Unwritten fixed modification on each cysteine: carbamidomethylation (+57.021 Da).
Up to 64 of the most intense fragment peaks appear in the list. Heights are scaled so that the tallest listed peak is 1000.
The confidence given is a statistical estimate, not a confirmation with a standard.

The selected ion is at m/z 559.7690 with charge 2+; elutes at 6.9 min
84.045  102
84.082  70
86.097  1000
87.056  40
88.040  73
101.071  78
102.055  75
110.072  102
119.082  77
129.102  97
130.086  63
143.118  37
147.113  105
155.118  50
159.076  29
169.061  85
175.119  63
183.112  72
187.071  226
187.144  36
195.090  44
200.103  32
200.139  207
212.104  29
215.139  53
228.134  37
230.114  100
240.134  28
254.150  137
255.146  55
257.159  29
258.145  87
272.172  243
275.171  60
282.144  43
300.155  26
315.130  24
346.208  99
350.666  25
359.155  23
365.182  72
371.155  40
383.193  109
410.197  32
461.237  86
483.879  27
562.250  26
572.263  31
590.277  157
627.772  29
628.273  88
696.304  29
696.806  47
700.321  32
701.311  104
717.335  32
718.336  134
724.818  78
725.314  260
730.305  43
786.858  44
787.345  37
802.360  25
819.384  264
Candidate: EGITQEDAQK - 0.99
PTMs: none | Molecular formula: C45H75N13O20 | Calculated monoisotopic mass: 1117.5251 Da | Precursor mass error: -1.5 ppm | Bond coverage: 8 of 9 | Species: Myxococcus xanthus | Observed mass: 1117.523 Da | Order taken from the database: E1-G2
Interpreted peaks: 86.10 -> L/I immonium; 819.38 -> y7; 187.07 -> b2; 590.28 -> y5; 718.34 -> y6; 383.19 -> b4-H2O; 147.11 -> y1; 701.31 -> y6-NH3; 84.05 -> E-H2O immonium; 230.11 -> int(TQ); 346.21 -> y3; 129.10 -> y1-H2O; 258.15 -> y2-NH3; 461.24 -> y4; 169.06 -> b2-H2O; 101.07 -> Q immonium; 102.06 -> a1; 88.04 -> D immonium; 84.08 -> K-NH3 immonium; 130.09 -> y1-NH3; 275.17 -> y2; 215.14 -> int(IT); 282.14 -> b3-H2O; 187.14 -> int(IT-CO); 700.32 -> y6-H2O; 410.20 -> y7²⁺; 200.10 -> int(AQ); 572.26 -> y5-H2O; 159.08 -> a2; 212.10 -> int(TQ-H2O); 257.16 -> y2-H2O; 300.16 -> b3; 802.36 -> y7-NH3; 350.67 -> y6-H2O²⁺; 315.13 -> int(DAQ); 359.16 -> int(TQE)

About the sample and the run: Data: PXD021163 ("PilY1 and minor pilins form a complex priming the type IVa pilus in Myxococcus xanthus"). Derived from Myxococcus xanthus DK 1622. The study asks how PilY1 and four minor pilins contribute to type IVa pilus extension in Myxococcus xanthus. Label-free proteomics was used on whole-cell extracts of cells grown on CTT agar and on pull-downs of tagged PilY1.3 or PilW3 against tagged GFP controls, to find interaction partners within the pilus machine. Sample conditions: strain: DK1622 derivative. The peptides result from digestion with trypsin. Acquisition instrument: Q Exactive.